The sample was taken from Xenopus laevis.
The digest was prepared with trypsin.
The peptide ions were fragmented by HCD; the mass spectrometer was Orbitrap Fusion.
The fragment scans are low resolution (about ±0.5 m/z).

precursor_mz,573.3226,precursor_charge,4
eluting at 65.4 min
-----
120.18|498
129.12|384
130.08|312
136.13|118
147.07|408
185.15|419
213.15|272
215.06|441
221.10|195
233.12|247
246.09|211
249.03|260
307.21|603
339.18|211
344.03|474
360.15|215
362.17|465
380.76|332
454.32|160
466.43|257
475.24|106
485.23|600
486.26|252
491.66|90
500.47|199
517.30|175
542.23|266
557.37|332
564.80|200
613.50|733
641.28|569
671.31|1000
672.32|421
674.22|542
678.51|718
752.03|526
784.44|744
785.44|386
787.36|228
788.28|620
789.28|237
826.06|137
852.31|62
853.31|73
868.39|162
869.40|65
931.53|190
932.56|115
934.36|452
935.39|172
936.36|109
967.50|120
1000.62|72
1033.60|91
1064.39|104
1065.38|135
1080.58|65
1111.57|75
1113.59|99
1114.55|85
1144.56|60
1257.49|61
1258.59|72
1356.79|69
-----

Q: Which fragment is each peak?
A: 120.18 Imm-F; 129.12 b2 or y1-H2O; 147.07 y1; 246.09 y2; 500.47 y9++; 542.23 b5; 557.37 y10++; 641.28 b6; 678.51 y12++; 752.03 y13++; 788.28 b7; 789.28 b7 M+1; 1064.39 b9; 1113.59 y10; 1114.55 y10 M+1

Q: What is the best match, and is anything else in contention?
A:
  AGQREVFFELNGQLRSVLVK	99%

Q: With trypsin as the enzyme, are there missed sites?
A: The missed-cleavage count is 2, with no cut after R4 and R15.